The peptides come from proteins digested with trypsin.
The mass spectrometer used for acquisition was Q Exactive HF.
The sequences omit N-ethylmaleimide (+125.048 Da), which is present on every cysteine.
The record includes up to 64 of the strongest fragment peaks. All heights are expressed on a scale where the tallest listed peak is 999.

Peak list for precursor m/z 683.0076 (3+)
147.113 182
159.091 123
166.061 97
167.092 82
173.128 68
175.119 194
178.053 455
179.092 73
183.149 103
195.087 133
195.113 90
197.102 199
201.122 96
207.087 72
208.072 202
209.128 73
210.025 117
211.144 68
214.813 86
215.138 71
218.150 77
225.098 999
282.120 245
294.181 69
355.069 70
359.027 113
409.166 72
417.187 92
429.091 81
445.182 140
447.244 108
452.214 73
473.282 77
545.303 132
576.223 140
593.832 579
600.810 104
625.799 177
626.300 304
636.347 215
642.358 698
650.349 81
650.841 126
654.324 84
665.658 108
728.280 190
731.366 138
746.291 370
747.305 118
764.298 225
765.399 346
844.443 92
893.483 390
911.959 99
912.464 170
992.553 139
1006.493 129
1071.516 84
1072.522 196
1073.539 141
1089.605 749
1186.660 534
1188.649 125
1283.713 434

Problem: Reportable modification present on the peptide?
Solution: None to report.

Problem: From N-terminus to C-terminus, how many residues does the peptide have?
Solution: The peptide has 18 residues.

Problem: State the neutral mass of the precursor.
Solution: 2046.001 Da [(m/z − 1.00728) × 3].

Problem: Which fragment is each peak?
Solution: y1 at 175.12; y4 at 473.28; y5 at 636.35; y7 at 893.48; y7^2+ at 447.24; y8 at 992.55; y9 at 1089.61; y9^2+ at 545.30; y10 at 1186.66; y10^2+ at 593.83; y11 at 1283.71; y11^2+ at 642.36; y16^2+ at 911.96; b2 at 225.10; b3 at 282.12; b4 at 445.18; b5 at 576.22; b7 at 764.30; b2-18 at 207.09; b7-18 at 746.29; a2 at 197.10; a4 at 417.19; internal-HG-28 at 167.09; internal-HG at 195.09; internal-PP at 195.11; internal-PPV at 294.18; y16^2+ isotope at 912.46

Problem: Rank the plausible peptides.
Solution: SHGYMSTPPPVKEYLQGR [99%]

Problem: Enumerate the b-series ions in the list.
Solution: b2, b3, b4, b5 and b7.

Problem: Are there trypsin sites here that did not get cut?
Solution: Missed cleavage count: 1; located after K12.

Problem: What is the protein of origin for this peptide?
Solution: Protein FAM210A (Fam210a, Q5XIJ4), residues 219 to 236.

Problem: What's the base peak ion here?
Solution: m/z 225.098: b2, the first 2 residues (SH), charge 1+.